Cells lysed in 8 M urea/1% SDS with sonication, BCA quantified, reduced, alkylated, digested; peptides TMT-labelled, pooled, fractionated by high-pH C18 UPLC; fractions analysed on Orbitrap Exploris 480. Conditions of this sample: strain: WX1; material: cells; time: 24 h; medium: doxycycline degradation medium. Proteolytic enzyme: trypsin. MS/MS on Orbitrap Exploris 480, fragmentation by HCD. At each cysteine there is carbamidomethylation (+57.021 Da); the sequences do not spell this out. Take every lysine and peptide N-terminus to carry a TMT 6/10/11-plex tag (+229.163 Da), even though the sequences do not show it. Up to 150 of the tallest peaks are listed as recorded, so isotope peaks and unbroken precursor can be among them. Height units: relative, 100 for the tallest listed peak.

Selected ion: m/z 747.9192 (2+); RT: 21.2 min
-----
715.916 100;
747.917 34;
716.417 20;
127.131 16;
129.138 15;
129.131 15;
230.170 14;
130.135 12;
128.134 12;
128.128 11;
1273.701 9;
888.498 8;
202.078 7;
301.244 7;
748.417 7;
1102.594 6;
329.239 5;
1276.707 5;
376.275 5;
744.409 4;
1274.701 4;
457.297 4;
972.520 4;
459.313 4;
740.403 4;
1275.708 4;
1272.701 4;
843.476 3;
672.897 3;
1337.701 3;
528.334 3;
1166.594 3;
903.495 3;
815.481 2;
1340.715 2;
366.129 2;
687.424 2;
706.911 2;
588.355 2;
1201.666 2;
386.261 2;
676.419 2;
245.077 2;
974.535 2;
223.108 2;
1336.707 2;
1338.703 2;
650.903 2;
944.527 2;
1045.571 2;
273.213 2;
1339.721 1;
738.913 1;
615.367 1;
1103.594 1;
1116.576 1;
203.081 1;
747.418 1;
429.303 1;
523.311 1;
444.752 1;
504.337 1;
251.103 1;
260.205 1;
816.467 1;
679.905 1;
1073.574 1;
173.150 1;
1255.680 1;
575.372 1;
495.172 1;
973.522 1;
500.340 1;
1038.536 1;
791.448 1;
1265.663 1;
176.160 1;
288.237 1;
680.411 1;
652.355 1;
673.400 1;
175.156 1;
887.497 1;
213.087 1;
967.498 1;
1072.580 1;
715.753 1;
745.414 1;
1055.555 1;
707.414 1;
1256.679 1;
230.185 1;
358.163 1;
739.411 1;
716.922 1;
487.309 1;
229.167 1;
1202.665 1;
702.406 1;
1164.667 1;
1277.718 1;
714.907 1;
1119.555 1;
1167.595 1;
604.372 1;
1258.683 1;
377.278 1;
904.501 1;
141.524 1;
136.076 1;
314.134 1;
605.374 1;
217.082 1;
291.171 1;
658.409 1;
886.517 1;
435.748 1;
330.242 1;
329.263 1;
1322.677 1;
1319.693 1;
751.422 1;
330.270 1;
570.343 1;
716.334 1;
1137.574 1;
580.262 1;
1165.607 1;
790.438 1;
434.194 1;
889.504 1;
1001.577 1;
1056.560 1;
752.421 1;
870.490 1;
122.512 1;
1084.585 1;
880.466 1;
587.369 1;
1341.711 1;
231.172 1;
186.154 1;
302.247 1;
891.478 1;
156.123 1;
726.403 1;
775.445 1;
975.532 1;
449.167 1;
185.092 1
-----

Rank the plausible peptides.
{"VGAASEVEM[Oxidation]K": "fairly confident"}

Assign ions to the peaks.
tag reporter	127.131
tag reporter	128.128
tag reporter	128.134
tag reporter	129.131
tag reporter	129.138
tag reporter	130.135
tag ion	230.170
tag ion iso1	231.172
a1	301.244
a1 iso1	302.247
b1	329.239
b1 iso1	330.242
y1	376.275
y1 iso1	377.278
b2	386.261
a3	429.303
b3	457.297
y2-CH4SO	459.313
a4	500.340
y2	523.311
b4	528.334
a5	587.369
y3-CH4SO	588.355
b5	615.367
y3	652.355
y4-CH4SO	687.424
p-CH4SO++	715.916
a6	716.417
b6-H2O	726.403
p-H2O++	738.913
p-H2O++ iso1	739.411
b6	744.409
b6 iso1	745.414
p++	747.917
p++ iso1	748.417
y4	751.422
y4 iso1	752.421
a7	815.481
y5-CH4SO	816.467
b7	843.476
y5	880.466
y6-CH4SO	903.495
y6-CH4SO iso1	904.501
a8	944.527
y6	967.498
b8	972.520
b8 iso1	973.522
y7-CH4SO	974.535
y7-CH4SO iso1	975.532
y7	1038.536
y8-CH4SO	1045.571
b9-CH4SO	1055.555
b9-CH4SO iso1	1056.560
y9-CH4SO	1102.594
y9-CH4SO iso1	1103.594
b9	1119.555
y9	1166.594
y9 iso1	1167.595